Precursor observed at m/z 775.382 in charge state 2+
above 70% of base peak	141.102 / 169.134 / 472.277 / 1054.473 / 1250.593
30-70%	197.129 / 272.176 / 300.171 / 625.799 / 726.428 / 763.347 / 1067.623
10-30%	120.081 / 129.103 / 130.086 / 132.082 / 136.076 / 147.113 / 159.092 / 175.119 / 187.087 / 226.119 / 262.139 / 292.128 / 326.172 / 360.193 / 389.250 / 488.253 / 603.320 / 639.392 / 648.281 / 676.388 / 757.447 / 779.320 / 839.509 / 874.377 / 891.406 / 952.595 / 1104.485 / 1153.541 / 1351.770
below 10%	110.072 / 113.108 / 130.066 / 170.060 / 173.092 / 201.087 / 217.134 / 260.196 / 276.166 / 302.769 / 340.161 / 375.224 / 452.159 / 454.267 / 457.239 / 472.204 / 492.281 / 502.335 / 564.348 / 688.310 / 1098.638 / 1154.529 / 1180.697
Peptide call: LWPVYQC[Carbamidomethyl]MPLDK
Certainty: 99%
Calculated monoisotopic mass: 1548.7469 Da | Share of listed intensity explained: 60% | Bonds covered: 10 of 11 | Protein match: LD37516p (Dmel\CG11771, Q9VC06) | Species: Drosophila melanogaster | Observed mass: 1548.749 Da
Peak assignments: y1-H2O at 129.10; y1-NH3 at 130.09; imm(Y) at 136.08; y1 at 147.11; imm(W) at 159.09; internal PV-CO at 169.13; internal PV at 197.13; y2 at 262.14; a2 at 272.18; internal YQ at 292.13; b2 at 300.17; internal PLD at 326.17; internal PVY at 360.19; y3 at 375.22; internal YQC[Carbamidomethyl] at 452.16; y4-H2O at 454.27; y4 at 472.28; internal PVYQ at 488.25; y5 at 603.32; y10^2+ at 625.80; internal PVYQC[Carbamidomethyl] at 648.28; y6 at 763.35; internal PVYQC[Carbamidomethyl]M at 779.32; y7-NH3 at 874.38; y7 at 891.41; y8 at 1054.47; y9 at 1153.54; y10 at 1250.59

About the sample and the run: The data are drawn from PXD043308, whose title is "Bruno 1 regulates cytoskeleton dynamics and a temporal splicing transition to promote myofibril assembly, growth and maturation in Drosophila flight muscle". The specimen is from Drosophila melanogaster. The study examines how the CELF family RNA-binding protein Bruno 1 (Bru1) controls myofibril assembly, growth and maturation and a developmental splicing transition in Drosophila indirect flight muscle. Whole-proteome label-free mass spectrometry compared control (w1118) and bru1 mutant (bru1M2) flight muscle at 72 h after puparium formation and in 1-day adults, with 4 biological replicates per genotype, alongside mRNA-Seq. Conditions of this sample: material: flight muscle. Digestion was done with trypsin. Instrument used: Q Exactive HF. Fragmentation used: HCD.